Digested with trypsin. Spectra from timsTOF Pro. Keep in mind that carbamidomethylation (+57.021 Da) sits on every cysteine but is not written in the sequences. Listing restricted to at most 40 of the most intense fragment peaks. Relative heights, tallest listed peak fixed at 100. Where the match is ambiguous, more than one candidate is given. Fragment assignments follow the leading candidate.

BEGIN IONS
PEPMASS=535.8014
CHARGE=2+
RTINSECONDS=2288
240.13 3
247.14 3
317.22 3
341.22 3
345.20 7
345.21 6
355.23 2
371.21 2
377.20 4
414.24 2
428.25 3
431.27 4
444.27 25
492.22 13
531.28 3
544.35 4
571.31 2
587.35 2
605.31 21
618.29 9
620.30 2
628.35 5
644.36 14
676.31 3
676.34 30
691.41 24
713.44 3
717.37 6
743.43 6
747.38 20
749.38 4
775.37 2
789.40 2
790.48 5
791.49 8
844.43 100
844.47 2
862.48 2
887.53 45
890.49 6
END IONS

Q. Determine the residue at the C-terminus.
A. R (arginine).

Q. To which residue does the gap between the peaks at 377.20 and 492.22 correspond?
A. The gap equals 115.02 and corresponds to aspartate (D), which has a residue mass of 115.03.

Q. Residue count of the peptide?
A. 10 residues in total.

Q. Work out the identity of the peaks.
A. y3 +MAR = 377.20 | y4 +D = 492.22 | y5 +L = 605.31 | y6 +A = 676.34 | y7 +A = 747.38 | y8 +P = 844.43

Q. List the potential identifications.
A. LLPAALDMAR - firm

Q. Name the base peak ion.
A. You are looking at y8 at m/z 844.43, which corresponds to the last 8 residues (PAALDMAR), charge 1+.